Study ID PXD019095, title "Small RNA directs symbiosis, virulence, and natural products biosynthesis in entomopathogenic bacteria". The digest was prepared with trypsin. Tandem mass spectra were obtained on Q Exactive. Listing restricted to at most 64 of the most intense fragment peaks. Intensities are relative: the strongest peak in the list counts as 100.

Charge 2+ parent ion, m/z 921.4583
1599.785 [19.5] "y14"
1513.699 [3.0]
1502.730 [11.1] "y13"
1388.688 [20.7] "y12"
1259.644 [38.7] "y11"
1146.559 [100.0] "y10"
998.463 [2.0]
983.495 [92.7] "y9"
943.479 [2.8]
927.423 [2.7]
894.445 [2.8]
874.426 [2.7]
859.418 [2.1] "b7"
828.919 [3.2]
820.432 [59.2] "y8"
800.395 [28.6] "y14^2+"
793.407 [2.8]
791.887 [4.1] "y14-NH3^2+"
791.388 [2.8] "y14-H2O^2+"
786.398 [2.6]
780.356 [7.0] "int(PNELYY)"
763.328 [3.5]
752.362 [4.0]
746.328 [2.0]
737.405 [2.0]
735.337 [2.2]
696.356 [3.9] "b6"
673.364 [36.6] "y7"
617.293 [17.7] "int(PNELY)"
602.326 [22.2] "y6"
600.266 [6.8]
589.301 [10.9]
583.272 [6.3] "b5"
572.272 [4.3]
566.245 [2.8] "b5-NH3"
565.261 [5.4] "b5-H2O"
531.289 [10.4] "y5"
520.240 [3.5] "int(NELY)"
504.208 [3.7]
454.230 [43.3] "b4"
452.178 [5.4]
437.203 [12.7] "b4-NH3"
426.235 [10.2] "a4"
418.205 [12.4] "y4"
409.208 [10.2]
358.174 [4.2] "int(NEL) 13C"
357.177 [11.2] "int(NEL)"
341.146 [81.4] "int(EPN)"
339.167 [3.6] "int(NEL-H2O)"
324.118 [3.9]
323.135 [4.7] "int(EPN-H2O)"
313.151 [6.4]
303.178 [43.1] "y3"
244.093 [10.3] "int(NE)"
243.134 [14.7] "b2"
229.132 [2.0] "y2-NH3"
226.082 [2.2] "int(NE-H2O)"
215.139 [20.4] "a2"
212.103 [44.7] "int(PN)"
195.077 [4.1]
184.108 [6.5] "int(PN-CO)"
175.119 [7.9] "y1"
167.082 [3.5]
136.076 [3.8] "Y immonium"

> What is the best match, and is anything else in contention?
LEPNELYYFAAIDGAR [almost certain, 99%]

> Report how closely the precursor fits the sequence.
The calculated m/z equals 921.4571; accordingly, the error equals +1.3 ppm.

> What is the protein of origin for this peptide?
3-hydroxyacyl-[acyl-carrier-protein] dehydratase FabZ (fabZ, Q7N8N6), residues 84 to 99.

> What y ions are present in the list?
y1, y3, y4, y5, y6, y7, y8, y9, y10, y11, y12, y13 and y14.